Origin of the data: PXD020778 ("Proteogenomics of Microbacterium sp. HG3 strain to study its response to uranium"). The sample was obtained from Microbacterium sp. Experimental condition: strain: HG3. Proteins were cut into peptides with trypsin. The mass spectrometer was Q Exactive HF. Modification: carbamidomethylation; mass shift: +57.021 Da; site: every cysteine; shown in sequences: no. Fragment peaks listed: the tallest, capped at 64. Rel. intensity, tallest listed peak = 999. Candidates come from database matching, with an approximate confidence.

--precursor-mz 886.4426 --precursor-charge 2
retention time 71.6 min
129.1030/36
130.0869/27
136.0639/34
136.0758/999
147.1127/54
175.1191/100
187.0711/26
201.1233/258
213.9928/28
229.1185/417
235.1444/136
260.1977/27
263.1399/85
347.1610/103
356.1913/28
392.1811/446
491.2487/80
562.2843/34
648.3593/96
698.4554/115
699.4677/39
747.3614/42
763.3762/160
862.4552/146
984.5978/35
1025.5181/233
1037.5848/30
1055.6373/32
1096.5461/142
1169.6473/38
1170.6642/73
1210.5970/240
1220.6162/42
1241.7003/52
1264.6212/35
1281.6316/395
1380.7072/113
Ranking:
* DLYVANAYVDEGTTLK, 0.99
Mods: none | Formula: C79H122N18O28 | Theoretical neutral mass: 1770.8676 Da | Precursor error: +1.7 ppm | Protein match: 50S ribosomal protein L22 (rplV, A0ACD4B4S6) | Residues whose order the peaks leave open: D1-L2, E11-T14
Peak identities: 147.11 (y1); 260.20 (y2); 648.36 (y6); 763.38 (y7); 862.46 (y8); 1025.52 (y9); 1096.55 (y10); 1210.60 (y11); 1281.63 (y12); 1380.71 (y13); 229.12 (b2); 392.18 (b3); 491.25 (b4); 562.28 (b5); 747.36 (b7); 129.10 (y1-18); 130.09 (y1-17); 1264.62 (y12-17); 201.12 (a2); 187.07 (internal-EG); 235.14 (internal-YV-28); 263.14 (internal-YV); 356.19 (internal-VANA); 136.08 (Imm-Y)